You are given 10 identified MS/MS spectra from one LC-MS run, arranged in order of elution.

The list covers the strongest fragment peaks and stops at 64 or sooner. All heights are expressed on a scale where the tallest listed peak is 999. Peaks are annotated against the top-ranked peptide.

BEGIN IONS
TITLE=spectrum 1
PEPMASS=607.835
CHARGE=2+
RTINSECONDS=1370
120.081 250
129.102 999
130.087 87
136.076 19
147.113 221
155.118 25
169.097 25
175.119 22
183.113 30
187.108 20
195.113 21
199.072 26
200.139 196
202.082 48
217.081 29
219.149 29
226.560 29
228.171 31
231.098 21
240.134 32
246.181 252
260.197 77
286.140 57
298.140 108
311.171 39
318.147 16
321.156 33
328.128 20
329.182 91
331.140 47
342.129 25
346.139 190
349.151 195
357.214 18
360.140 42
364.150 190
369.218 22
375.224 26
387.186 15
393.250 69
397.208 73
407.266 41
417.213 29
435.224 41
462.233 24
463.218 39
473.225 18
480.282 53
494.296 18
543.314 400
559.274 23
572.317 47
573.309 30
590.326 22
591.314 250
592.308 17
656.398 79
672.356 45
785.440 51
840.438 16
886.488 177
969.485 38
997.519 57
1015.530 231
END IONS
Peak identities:
ion	m/z
y_1-H2O+	129.10
y_1-NH3+	130.09
y_1+	147.11
b_2-NH3+	183.11
b_2+	200.14
y_2-H2O+	228.17
y_2+	246.18
internal PAE	298.14
b_3-H2O+	311.17
b_3+	329.18
internal ETE-H2O	342.13
y_3-H2O+	357.21
internal ETE	360.14
y_3+	375.22
internal PAEV	397.21
internal ETEI	473.23
y_5+	543.31
b_5+	559.27
y_10++	572.32
y_6+	656.40
b_6+	672.36
y_7+	785.44
b_8+	840.44
y_8+	886.49
b_9+	969.49
y_9-H2O+	997.52
y_9+	1015.53
Proposed sequence: AKETEIPAEVK
Match confidence: 99%
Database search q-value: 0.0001

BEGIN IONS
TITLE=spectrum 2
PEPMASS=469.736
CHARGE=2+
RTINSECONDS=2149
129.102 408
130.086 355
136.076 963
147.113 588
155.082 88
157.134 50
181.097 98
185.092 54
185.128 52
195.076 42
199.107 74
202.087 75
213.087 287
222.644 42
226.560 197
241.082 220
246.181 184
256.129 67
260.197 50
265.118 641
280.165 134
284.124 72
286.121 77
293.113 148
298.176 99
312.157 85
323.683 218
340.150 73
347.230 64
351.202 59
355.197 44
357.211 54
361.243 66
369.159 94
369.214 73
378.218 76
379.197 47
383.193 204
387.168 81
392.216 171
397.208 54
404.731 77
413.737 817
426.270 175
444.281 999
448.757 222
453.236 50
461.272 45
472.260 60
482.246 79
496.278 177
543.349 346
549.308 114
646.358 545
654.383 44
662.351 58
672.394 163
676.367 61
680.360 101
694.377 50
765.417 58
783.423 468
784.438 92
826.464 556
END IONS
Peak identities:
ion	m/z
y_1-H2O+	129.10
y_1-NH3+	130.09
Y immonium	136.08
y_1+	147.11
y_2+	260.20
a_2+	265.12
internal EPG	284.12
internal PGM	286.12
b_2+	293.11
y_6++	323.68
y_3+	361.24
y_7-H2O++	379.20
internal PGMT	387.17
y_5+	549.31
y_6+	646.36
Proposed sequence: YEPGMTLK
Match confidence: 98%
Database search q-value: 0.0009

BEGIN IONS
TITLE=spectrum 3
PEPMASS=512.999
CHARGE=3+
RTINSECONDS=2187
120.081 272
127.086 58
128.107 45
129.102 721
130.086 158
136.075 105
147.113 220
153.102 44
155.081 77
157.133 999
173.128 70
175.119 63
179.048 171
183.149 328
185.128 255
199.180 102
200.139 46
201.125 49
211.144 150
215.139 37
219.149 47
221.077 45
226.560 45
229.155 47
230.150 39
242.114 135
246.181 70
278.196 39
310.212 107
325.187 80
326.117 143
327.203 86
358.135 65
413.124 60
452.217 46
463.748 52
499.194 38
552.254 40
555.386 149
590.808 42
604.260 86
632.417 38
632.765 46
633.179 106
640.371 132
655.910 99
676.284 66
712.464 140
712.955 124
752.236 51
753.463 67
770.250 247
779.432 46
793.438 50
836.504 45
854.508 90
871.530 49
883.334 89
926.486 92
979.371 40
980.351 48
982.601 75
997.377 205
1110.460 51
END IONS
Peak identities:
ion	m/z
y_1-H2O+	129.10
y_1-NH3+	130.09
y_1+	147.11
y_3++	173.13
a_2+	199.18
b_4-NH3++	219.15
y_2-NH3+	229.16
y_2+	246.18
y_5++	278.20
internal PLV	310.21
internal TKP	327.20
y_5+	555.39
b_6+	640.37
y_12++	655.91
b_7+	753.46
b_8-H2O+	836.50
b_8+	854.51
b_9+	982.60
Proposed sequence: ILARGEITKPLVVK
Match confidence: 99%
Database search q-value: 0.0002

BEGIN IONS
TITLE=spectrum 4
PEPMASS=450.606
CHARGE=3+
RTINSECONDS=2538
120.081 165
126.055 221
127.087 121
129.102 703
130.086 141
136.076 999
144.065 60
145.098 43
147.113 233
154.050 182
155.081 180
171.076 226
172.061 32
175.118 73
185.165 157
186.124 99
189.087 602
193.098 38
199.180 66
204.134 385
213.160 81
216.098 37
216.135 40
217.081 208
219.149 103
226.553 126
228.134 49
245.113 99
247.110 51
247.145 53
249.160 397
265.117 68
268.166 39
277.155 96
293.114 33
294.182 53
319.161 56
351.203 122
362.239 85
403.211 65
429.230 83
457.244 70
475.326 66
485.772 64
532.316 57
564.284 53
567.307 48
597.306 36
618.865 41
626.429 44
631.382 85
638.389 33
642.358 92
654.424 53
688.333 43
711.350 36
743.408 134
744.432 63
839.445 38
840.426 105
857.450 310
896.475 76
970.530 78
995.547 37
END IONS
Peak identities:
ion	m/z
y_1-H2O+	129.10
y_1-NH3+	130.09
Y immonium	136.08
y_1+	147.11
y_3+	362.24
y_4+	475.33
y_10++	618.87
y_5+	638.39
y_7+	896.48
y_8+	995.55
Proposed sequence: IKLVEEYLSKK
Match confidence: 99%
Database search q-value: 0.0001
Probably mixed in: SEYLNTGKYFK, charge 3, m/z 450.56; its peaks: b_2+ 217.08, y_2+ 294.18, y_3+ 457.24, y_5+ 642.36, y_6+ 743.41, y_7+ 857.45

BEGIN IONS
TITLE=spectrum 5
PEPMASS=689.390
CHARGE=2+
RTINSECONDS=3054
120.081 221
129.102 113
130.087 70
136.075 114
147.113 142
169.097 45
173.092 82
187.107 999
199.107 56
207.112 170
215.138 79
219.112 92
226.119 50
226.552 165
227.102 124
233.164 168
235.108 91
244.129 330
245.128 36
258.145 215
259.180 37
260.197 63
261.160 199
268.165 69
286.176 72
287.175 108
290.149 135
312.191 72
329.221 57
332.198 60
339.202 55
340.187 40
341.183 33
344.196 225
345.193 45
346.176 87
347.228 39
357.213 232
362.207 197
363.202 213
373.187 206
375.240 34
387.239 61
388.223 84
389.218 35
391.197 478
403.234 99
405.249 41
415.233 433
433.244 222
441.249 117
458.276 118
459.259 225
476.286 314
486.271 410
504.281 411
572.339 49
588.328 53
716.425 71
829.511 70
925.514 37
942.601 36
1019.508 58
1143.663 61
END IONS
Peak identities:
ion	m/z
y_1-H2O+	129.10
y_1-NH3+	130.09
Y immonium	136.08
y_1+	147.11
a_2+	207.11
b_2+	235.11
y_2+	260.20
y_10++	572.34
y_5+	588.33
y_6+	716.43
y_7+	829.51
y_8+	942.60
b_9+	1019.51
y_10+	1143.66
Proposed sequence: AYSNLLKNDVLK
Match confidence: 90%
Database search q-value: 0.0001

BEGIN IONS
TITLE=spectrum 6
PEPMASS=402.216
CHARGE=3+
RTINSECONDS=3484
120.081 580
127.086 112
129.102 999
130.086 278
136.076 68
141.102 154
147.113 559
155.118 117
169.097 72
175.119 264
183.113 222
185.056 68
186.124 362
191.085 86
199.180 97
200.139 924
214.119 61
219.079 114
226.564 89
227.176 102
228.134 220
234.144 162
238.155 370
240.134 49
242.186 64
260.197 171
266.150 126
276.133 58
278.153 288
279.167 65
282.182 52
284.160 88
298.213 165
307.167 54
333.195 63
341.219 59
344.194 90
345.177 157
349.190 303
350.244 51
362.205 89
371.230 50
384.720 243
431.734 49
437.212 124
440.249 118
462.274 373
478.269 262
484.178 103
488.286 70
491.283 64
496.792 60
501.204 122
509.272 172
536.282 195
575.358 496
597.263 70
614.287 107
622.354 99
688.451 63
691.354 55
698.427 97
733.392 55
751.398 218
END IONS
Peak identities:
ion	m/z
y_1-H2O+	129.10
y_1-NH3+	130.09
y_1+	147.11
y_2-H2O+	242.19
y_2+	260.20
y_4+	478.27
b_4-NH3+	484.18
y_8++	488.29
b_4+	501.20
b_5-NH3+	597.26
b_5+	614.29
Proposed sequence: DNDRLISMLK
Match confidence: 99%
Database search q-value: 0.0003
Probably mixed in: NLLLAMK, charge 2, m/z 401.75; its peaks: b_2+ 228.13, y_2+ 278.15, b_3+ 341.22, y_3+ 349.19, y_4+ 462.27, y_5+ 575.36

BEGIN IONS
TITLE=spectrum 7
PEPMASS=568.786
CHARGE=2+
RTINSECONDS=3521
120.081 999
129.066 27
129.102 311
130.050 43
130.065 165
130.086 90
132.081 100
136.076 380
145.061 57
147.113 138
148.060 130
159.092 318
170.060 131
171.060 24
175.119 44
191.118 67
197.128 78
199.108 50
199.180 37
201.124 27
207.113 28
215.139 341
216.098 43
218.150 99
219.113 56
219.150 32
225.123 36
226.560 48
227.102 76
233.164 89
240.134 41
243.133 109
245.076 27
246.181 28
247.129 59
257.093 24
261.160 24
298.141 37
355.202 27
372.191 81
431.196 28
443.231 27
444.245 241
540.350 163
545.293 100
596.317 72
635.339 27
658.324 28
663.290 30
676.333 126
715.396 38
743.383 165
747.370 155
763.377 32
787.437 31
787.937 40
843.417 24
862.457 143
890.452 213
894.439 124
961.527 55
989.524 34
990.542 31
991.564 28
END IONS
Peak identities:
ion	m/z
F immonium	120.08
y_1-H2O+	129.10
y_1-NH3+	130.09
y_1+	147.11
internal FA-CO	191.12
internal TP	199.11
y_2-NH3+	201.12
a_2+	215.14
y_2+	218.15
internal FA	219.11
b_2-H2O+	225.12
internal PE	227.10
internal LF-CO	233.16
b_2+	243.13
internal LF	261.16
internal PEA	298.14
b_3-H2O+	372.19
b_4-H2O+	443.23
y_4+	444.25
y_5+	545.29
y_6-H2O+	658.32
y_6+	676.33
y_7+	747.37
y_8+	894.44
Proposed sequence: ELFAMTPEAK
Match confidence: 99%
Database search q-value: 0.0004

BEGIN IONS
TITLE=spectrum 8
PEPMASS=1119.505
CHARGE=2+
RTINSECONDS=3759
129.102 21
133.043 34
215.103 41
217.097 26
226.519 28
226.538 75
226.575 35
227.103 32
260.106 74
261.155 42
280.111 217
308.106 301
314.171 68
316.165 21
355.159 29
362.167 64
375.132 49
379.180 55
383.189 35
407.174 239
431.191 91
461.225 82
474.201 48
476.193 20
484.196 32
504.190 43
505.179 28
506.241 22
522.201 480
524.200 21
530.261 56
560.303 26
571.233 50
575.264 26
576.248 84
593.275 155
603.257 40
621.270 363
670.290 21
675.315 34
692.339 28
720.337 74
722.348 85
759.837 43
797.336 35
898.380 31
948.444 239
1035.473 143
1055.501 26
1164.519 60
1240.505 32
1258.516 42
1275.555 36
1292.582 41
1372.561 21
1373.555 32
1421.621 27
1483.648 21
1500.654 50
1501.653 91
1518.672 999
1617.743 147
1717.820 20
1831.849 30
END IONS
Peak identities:
ion	m/z
y_1-H2O+	129.10
a_1+	133.04
internal VD	215.10
internal PE	227.10
y_2+	261.16
a_2+	280.11
b_2+	308.11
internal VDV	314.17
internal PEQ	355.16
a_3+	379.18
b_3+	407.17
b_4-H2O+	504.19
b_4+	522.20
internal PEQES	571.23
a_5+	593.28
b_5-H2O+	603.26
b_5+	621.27
a_6+	692.34
b_6+	720.34
y_6+	722.35
y_13++	759.84
y_8+	948.44
y_9+	1035.47
y_10+	1164.52
y_11-NH3+	1275.56
y_11+	1292.58
y_12+	1421.62
y_13-H2O+	1500.65
y_13-NH3+	1501.65
y_13+	1518.67
y_14+	1617.74
y_16+	1831.85
Proposed sequence: C(cam)FVDVVPEQESPETC(cam)TVNK
Match confidence: 99%
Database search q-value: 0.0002

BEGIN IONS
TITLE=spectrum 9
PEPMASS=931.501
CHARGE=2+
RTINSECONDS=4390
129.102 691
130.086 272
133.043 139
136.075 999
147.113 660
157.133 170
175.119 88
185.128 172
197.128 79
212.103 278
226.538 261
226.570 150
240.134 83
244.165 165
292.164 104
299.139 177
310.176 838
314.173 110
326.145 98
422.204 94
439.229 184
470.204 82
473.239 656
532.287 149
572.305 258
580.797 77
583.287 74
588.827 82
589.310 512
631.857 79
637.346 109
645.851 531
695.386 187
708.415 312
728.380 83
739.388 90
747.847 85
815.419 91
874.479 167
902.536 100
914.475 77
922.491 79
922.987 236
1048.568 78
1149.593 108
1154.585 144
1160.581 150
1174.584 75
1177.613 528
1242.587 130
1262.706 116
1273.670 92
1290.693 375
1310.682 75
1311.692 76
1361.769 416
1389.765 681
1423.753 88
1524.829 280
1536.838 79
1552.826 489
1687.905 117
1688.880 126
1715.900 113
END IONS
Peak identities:
ion	m/z
y_1-H2O+	129.10
y_1-NH3+	130.09
Y immonium	136.08
y_1+	147.11
b_2+	212.10
y_2-H2O+	292.16
y_2+	310.18
b_3+	326.15
b_4-NH3+	422.20
b_4+	439.23
internal PGWE	470.20
y_3+	473.24
y_4+	572.31
b_10-NH3++	580.80
internal PGWEI	583.29
b_10++	589.31
b_11++	645.85
b_12++	695.39
b_6+	708.42
y_14++	874.48
p-H2O++	922.49
p-NH3++	922.99
b_9+	1048.57
y_9+	1154.59
b_10-NH3+	1160.58
b_10+	1177.61
a_11+	1262.71
b_11-NH3+	1273.67
b_11+	1290.69
y_10+	1310.68
y_10+ M+1	1311.69
a_12+	1361.77
b_12+	1389.77
a_13+	1524.83
b_13+	1552.83
b_14+	1715.90
Proposed sequence: NPNLIRPGWEIVYYK
Match confidence: 99%
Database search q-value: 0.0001

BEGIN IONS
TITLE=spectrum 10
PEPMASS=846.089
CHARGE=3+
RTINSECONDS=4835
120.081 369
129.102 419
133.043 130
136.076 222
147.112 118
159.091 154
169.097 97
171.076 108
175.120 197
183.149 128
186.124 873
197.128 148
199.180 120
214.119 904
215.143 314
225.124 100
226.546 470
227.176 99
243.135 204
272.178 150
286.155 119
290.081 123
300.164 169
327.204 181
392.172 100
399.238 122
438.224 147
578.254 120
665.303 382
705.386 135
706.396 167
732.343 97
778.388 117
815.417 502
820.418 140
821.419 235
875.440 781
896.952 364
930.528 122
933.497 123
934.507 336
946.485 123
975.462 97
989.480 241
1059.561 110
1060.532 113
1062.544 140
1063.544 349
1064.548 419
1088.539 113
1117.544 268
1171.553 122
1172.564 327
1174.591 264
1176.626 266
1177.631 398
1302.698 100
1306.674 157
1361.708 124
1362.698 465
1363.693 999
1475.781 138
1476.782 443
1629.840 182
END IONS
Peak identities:
ion	m/z
C(cam) immonium	133.04
Y immonium	136.08
y_1+	175.12
a_2+	215.14
b_2-H2O+	225.12
b_2+	243.14
y_14++	815.42
y_15++	896.95
y_8+	930.53
y_16++	946.49
y_9+	1059.56
b_20-H2O++	1172.56
y_10+	1174.59
y_11+	1302.70
y_14+	1629.84
Proposed sequence: EIEC(cam)IVYPTEKDETDLELAIR
Match confidence: 90%
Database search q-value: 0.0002

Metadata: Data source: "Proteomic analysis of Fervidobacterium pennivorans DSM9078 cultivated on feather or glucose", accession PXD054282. Sampled organism(s): Fervidobacterium pennivorans DSM 9078. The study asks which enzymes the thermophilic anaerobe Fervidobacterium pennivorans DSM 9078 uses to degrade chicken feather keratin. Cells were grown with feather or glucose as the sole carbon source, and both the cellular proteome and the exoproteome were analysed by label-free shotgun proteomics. Conditions of this sample: strain: DSM 9078; genome: CP003260. The protease used was trypsin. Acquisition instrument: Orbitrap Exploris 480.